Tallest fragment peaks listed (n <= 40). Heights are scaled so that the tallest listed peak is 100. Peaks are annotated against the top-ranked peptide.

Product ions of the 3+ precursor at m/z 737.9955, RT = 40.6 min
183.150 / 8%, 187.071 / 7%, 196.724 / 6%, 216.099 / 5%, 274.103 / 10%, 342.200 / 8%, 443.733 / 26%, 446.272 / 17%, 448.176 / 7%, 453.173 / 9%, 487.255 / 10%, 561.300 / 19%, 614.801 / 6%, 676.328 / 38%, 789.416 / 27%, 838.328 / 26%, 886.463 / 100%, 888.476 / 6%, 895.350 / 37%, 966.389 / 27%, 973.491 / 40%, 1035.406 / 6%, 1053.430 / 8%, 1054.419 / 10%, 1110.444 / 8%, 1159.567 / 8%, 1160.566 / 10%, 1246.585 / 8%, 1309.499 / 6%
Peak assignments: 446.272 y4; 561.300 y5 +D; 676.328 y6 +D; 789.416 y7 +L; 886.463 y8 +P; 443.733 y8^2; 973.491 y9 +S; 487.255 y9^2; 1159.567 y11 +GE; 1246.585 y12 +S; 187.071 b2 +DA; 453.173 b4 +HE; 838.328 b8; 895.350 b9 +G; 448.176 b9^2; 966.389 b10 +A; 1053.430 b11 +S; 1110.444 b12 +G; 614.801 y12-H2O^2; 1035.406 b11-H2O; 1309.499 b14-NH3; 216.099 internal GAS; 274.103 internal SGE; 1160.566 y11 13C
Rank 1: DAHENGDVGASGESPLDDTAVR [99%]
Theoretical neutral mass: 2210.9676 Da; Precursor error: -1.3 ppm; Intensity explained: 93%; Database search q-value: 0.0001; Source protein: Golgi-associated PDZ and coiled-coil motif-containing protein (Gopc, A0A8I5ZTW6); Position in protein: 429-450; Residues whose order the peaks leave open: D1-A2, H3-E4, N5-V8, T19-R22

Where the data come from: This one is from Rattus norvegicus. Protein cleavage by trypsin. The spectra come from Orbitrap Exploris 480, and fragmentation was by HCD.